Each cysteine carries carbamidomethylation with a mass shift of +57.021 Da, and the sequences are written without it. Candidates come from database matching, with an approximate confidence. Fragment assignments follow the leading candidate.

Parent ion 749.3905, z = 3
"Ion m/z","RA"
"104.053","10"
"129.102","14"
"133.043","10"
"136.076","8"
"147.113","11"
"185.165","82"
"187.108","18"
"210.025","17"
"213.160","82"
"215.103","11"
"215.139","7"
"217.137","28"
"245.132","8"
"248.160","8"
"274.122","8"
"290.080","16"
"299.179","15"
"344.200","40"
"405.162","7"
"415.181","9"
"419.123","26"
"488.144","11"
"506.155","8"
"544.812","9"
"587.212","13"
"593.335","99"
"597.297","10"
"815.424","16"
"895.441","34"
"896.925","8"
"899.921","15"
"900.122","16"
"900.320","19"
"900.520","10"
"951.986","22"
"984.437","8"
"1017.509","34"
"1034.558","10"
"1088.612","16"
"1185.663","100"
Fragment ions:
m/z 147.11: y1
m/z 248.16: y2
m/z 1088.61: y9
m/z 544.81: y9++
m/z 1185.66: y10
m/z 593.34: y10++
m/z 815.42: y14++
m/z 895.44: y15++
m/z 951.99: y16++
m/z 1017.51: y17++
m/z 213.16: b2
m/z 344.20: b3
m/z 129.10: y1-H2O
m/z 185.17: a2
m/z 187.11: internal SV
m/z 215.14: internal LT
m/z 217.14: internal MI-CO
m/z 245.13: internal MI
m/z 274.12: internal IC
m/z 290.08: internal CE
m/z 405.16: internal MIC
m/z 419.12: internal CEE
m/z 506.16: internal CEES
m/z 104.05: immonium M
m/z 133.04: immonium C(cam)
m/z 136.08: immonium Y
Peptide: IVMICEESVPPYDRPVLTK
Confidence: 90%
Mods: only the fixed ones | Molecular formula: C100H164N24O30S2 | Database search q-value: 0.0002 | From protein: Pyridine nucleotide-disulfide oxidoreductase domain-containing protein (BN1205_040660, B6KNZ3) | Taxon: Toxoplasma gondii | Order not shown by the fragments: I1-V2, E6-V9, P11-L17

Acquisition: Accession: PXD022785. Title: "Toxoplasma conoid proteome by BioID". Sample from Toxoplasma gondii RH. Conditions of this sample: strain: RH Δku80 TATi; material: tachyzoites; treatment: biotin; dose: 150 µM; time: 24 h; medium: ED1 medium in human foreskin fibroblasts; extract: streptavidin pulldown. Peptides were generated by digestion with trypsin. The spectra were recorded on Q Exactive.